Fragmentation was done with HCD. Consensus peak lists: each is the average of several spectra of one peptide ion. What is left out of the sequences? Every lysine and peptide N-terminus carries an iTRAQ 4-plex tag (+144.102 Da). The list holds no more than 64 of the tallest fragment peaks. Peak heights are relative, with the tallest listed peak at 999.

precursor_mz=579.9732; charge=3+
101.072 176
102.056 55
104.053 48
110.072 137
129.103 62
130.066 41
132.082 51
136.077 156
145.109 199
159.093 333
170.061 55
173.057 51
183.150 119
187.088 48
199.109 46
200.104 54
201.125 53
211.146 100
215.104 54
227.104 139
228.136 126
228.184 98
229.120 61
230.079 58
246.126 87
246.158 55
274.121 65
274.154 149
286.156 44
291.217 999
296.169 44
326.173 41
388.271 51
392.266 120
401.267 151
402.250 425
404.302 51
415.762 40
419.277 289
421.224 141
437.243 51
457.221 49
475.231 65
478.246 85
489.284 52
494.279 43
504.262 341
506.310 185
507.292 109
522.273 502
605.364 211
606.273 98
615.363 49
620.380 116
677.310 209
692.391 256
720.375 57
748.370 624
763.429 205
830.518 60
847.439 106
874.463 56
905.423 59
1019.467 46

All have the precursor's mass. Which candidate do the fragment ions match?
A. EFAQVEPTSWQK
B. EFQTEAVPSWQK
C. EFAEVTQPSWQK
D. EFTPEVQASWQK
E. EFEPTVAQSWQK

Option D, EFTPEVQASWQK.

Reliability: 99%
Ions assigned:
y(1)	291.217
b(5)	748.370
b(3)	522.273
y(2)-NH3	402.250
b(3)-H2O	504.262
immonium W	159.093
y(2)	419.277
y(4)	692.391
y(3)	605.364
y(5)	763.429
intact tag	145.109
immonium Q	101.072
y(2)-H2O	401.267
b(1)	274.154
b(2)	421.224
int PE	227.104
int VQ	228.136
b(6)	847.439
int SW-CO	246.126
int SW	274.121
int EV	229.120
a(5)	720.375
y(6)-NH3	874.463
immonium E	102.056
a(1)	246.158
int QA	200.104
int EV-CO	201.125
y(6)-H2O 2+	437.243
int TP	199.109
a(3)	494.279
int PEV	326.173